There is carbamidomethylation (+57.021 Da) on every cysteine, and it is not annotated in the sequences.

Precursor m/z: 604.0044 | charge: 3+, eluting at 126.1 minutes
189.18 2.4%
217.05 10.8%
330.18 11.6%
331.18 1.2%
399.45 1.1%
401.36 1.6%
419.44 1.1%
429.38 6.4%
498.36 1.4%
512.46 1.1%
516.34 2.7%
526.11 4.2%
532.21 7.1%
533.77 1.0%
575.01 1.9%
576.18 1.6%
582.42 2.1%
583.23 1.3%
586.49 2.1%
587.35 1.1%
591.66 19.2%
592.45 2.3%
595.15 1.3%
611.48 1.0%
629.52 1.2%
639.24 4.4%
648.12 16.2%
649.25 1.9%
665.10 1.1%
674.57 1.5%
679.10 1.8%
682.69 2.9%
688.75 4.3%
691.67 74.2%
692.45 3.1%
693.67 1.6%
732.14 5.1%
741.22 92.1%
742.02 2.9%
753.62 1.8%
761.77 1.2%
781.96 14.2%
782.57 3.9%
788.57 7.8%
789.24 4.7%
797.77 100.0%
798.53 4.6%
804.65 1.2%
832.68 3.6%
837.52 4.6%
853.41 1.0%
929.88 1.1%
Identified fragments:
y10^2: 591.66
y11^2 +L: 648.12
y12^2 +S: 691.67
y13^2 +V: 741.22
y14^2 +I: 797.77
y14^3: 532.21
b2 +SE: 217.05
b3 +I: 330.18
b4 +V: 429.38
b5 +S: 516.34
b15^2: 832.68
y10-18^2: 582.42
y14-18^2: 788.57
a2: 189.18
Interpretation: SEIVSLN(+0.98)HQILDLLSK
Certainty: 0.90
Lower-ranked matches: SEIVSLNHQ(+0.98)ILDLLSK 0.05
Modified residues: deamidation on N7; Chemical formula: C80H136N20O27; Calculated mass: 1808.9884 Da; Precursor error: +1.7 ppm; Share of listed intensity explained: 79%; Protein: DAHP synthetase-chorismate mutase (NWMN_1630, A0A0H3K927); Residues whose order the peaks leave open: S1-E2, N7-S15

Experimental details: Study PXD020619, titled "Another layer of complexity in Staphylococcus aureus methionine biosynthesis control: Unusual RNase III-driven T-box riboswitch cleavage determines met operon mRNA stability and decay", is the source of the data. Sample organism: Staphylococcus aureus subsp. aureus str. Newman. Experimental condition: strain: Newman; material: cells; medium: chemically defined medium without methionine; treatment: methionine addition after methionine deprivation; dose: 10 mM methionine; time: 240 min after methionine addition; method: Orbitrap Elite, label-free. Digestion enzyme: trypsin. Dissociation method: CID. Expect fragment mass errors of up to 0.5 m/z.